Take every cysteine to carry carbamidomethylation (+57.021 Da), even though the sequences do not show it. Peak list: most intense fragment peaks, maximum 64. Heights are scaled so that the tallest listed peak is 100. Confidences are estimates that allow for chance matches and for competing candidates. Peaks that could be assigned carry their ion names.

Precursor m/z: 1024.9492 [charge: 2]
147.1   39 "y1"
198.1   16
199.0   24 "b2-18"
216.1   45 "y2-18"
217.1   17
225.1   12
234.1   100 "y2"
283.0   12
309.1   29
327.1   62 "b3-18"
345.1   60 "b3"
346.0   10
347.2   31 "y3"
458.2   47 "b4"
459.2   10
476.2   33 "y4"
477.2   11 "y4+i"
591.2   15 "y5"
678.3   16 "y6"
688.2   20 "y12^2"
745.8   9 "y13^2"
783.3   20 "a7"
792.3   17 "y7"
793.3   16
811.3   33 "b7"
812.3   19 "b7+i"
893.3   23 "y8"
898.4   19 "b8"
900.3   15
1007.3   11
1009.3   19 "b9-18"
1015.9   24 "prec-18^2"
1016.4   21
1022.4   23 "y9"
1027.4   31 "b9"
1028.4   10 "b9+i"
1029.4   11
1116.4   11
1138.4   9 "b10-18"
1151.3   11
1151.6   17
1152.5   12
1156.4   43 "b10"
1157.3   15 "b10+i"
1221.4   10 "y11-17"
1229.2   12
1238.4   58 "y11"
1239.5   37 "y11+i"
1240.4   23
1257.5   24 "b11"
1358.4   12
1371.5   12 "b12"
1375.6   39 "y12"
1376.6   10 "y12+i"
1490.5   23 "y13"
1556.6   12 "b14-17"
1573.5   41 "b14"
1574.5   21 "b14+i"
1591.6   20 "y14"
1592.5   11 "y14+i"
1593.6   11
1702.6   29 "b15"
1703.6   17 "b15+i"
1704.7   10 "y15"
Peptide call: [+27.9949]-TSQLTDHSEETNSDELSK
Estimated confidence: high, 85%
Alternatives: none
PTMs: formylation on the N-terminus
Error: +1.0 ppm
Matched intensity: 80%
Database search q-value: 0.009
Stretches of unproven order: T1-Q3

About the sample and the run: Digestion protease: trypsin. Dissociation method: HCD. Low-resolution MS/MS; allow 0.5 m/z on fragment masses.